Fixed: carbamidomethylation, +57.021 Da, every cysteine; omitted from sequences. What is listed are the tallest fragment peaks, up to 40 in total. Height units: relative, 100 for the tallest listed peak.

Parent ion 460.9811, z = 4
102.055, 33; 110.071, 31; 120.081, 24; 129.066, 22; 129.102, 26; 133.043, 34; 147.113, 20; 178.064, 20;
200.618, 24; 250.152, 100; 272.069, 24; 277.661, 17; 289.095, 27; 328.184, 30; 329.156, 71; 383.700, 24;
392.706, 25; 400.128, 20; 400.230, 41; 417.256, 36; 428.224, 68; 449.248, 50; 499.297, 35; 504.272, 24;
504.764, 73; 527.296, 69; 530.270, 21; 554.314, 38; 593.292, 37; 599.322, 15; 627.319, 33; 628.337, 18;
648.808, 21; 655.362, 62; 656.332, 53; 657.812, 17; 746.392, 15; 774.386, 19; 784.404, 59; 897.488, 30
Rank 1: GDRVVECQLETHNRK
Conf.: firm
Calculated monoisotopic mass: 1839.9010 Da; Protein: Serine/threonine-protein kinase WNK1 (WNK1, Q9H4A3); Taxon: Homo sapiens; Neutral mass: 1839.895 Da
Peak labels:
504.764 y8-NH3²⁺
329.156 b3
527.296 b5
428.224 b4
655.362 y5
784.404 y6
656.332 b6
449.248 y7²⁺
400.230 y3-NH3
554.314 y4
593.292 y9²⁺
417.256 y3
499.297 a5
133.043 immonium C(cam)
102.055 immonium E
110.071 immonium H
897.488 y7
328.184 y5²⁺
289.095 internal CQ
129.102 y1-H2O
392.706 y6²⁺
200.618 y3-NH3²⁺
504.272 y8-H2O²⁺
383.700 y6-H2O²⁺
648.808 y10-H2O²⁺
147.113 y1
628.337 a6
277.661 y4²⁺
657.812 y10²⁺

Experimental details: Source species: Homo sapiens. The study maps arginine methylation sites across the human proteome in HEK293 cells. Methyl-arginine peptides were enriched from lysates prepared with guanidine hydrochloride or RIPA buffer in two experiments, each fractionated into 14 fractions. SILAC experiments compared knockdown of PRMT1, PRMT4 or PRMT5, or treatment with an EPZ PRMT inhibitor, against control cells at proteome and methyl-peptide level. Sample conditions: strain: HEK293; material: cells; extract: total proteome; method: SILAC labelling; fraction: 01. For digestion, trypsin was used. Acquired with HCD fragmentation.